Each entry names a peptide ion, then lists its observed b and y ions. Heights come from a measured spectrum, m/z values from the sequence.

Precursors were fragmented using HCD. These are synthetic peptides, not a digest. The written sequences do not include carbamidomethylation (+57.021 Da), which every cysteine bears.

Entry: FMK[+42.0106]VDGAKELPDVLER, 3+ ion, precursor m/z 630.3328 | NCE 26
175.119 3 y1
279.116 8 b2
304.162 1 y2
364.701 22 y6++
417.246 2 y3
421.243 2 y7++
449.222 23 b3
516.314 9 y4
524.760 15 b9++
549.811 4 y9++
581.302 18 b10++
613.841 15 y11++
631.341 8 y5
663.317 3 b5
671.354 30 y12++
720.888 49 y13++
728.394 63 y6
791.376 4 b7
805.941 100 y14++
841.478 11 y7
871.461 26 y15++
970.520 11 y8
1048.513 9 b9
1098.615 2 y9
1161.597 6 b10

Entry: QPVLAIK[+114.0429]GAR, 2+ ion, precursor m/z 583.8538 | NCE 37
175.119 28 y1
226.119 4 b2
303.178 29 y3
325.187 6 b3
545.315 41 y4
658.399 61 y5
729.437 100 y6
842.521 63 y7
941.589 77 y8
1038.642 4 y9

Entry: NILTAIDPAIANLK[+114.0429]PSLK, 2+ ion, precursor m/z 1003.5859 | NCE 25
228.134 27 b2
341.218 22 b3
442.266 16 b4
444.282 50 y4
513.303 23 b5
626.387 26 b6
633.382 5 y11++
686.420 10 y5
690.896 3 y12++
741.414 24 b7
747.438 2 y13++
782.956 4 y14++
799.504 4 y6
833.480 13 y15++
838.467 3 b8
890.022 18 y16++
909.504 4 b9
913.547 10 y7
946.564 4 y17++
984.584 25 y8
1022.588 7 b10
1093.625 4 b11
1097.668 7 y9
1168.705 5 y10
1265.758 100 y11
1320.752 3 b13
1380.785 72 y12
1493.869 29 y13
1562.890 13 b14
1564.906 17 y14
1665.953 16 y15
1779.037 4 y16

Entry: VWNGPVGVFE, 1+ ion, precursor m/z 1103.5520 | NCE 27
286.155 21 b2
295.129 18 y2
400.198 11 b3
451.219 12 y4
457.219 32 b4
554.272 16 b5
647.340 100 y6
653.341 42 b6
704.361 93 y7
710.362 33 b7
809.430 75 b8
818.404 44 y8
956.499 20 b9
1004.484 11 y9

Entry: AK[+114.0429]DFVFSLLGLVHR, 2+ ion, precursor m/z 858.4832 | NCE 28
175.119 15 y1
312.178 16 y2
314.182 19 b2
411.246 19 y3
429.209 20 b3
524.330 5 y4
576.278 13 b4
581.352 40 y5
675.346 30 b5
694.436 25 y6
701.896 3 y12++
807.520 15 y7
822.414 16 b6
822.965 12 y13++
894.552 43 y8
909.446 5 b7
1022.531 11 b8
1041.620 100 y9
1135.615 13 b9
1140.689 37 y10
1287.757 31 y11
1305.720 6 b11
1402.784 54 y12
1404.789 7 b12
1541.848 6 b13

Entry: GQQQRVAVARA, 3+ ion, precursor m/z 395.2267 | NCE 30
186.087 18 b2
246.156 2 y2
299.656 2 b5++
314.146 2 b3
317.193 11 y3
371.738 12 y7++
416.262 26 y4
435.767 33 y8++
487.299 22 y5
499.796 100 y9++
586.367 6 y6
598.306 3 b5

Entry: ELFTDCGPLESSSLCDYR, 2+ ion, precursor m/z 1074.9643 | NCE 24
175.119 14 y1
243.134 27 b2
338.182 31 y2
390.202 14 b3
453.209 19 y3
491.250 10 b4
606.277 13 b5
613.240 39 y4
663.803 5 y11++
692.314 4 y12++
726.324 15 y5
766.308 12 b6
772.329 16 y13++
813.356 26 y6
823.329 14 b7
829.843 7 y14++
880.367 24 y15++
900.388 30 y7
920.382 6 b8
953.901 38 y16++
987.420 100 y8
1010.443 3 y17++
1033.466 10 b9
1116.463 40 y9
1162.509 17 b10
1229.547 4 y10
1249.541 4 b11
1326.599 54 y11
1336.573 3 b12
1383.621 63 y12
1423.605 2 b13
1536.689 3 b14
1543.652 29 y13
1658.678 21 y14
1696.719 2 b15
1759.726 14 y15
1811.746 2 b16
1906.795 2 y16